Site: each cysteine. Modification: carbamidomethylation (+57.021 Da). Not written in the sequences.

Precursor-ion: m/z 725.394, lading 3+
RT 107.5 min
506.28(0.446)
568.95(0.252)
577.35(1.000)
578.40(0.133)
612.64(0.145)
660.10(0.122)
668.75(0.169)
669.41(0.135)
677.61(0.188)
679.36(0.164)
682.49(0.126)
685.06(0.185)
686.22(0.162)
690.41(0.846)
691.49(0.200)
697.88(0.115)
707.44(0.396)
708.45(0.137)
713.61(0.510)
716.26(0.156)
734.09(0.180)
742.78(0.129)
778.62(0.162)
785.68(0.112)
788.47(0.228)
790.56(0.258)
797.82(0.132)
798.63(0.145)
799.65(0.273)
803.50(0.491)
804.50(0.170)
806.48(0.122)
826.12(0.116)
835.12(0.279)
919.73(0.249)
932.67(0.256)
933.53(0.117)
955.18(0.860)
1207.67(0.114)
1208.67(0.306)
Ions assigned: {"506.28": "y4", "577.35": "y5", "690.41": "y6", "803.50": "y7", "932.67": "y8", "685.06": "y12++", "919.73": "y16++", "955.18": "y17++", "806.48": "b7", "742.78": "b13++", "799.65": "b14++", "835.12": "b15++", "788.47": "b7-H2O", "677.61": "b12-H2O++", "734.09": "b13-H2O++", "790.56": "b14-H2O++", "826.12": "b15-H2O++", "578.40": "y5 isotope", "691.49": "y6 isotope", "804.50": "y7 isotope", "933.53": "y8 isotope"}
Plausible peptides:
1. EK(+8.01)ANELLK(+8.01)DNAELIASFSR(+10.01) [very high, 99%]
PTMs: a heavy SILAC label on K2, a heavy SILAC label on K8 and a heavy SILAC label on R19 | Molecular formula: C75[13C]18H154N18[15N]8O32 | Theoretical neutral mass: 2173.1589 Da | Backbone bonds with an ion: 8 of 18 | From protein: Fructose-bisphosphate aldolase class 1 (fda, A6QK93) | Taxon: Staphylococcus aureus | Measured neutral mass: 2173.160 Da | Order taken from the database: E1-K2, N4-L7, K8-A11, S16-R19

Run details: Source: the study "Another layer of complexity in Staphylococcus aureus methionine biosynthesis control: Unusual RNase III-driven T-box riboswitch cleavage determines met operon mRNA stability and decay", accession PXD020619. The sample analysed here came from Staphylococcus aureus subsp. aureus str. Newman. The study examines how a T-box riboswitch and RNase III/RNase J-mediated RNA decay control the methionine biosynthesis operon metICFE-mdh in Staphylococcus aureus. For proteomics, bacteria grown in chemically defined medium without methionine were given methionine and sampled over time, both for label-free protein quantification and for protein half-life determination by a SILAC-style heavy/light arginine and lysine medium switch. Digestion of the proteins employed trypsin. Precursors were fragmented using CID. Fragment m/z values are accurate only to about 0.5.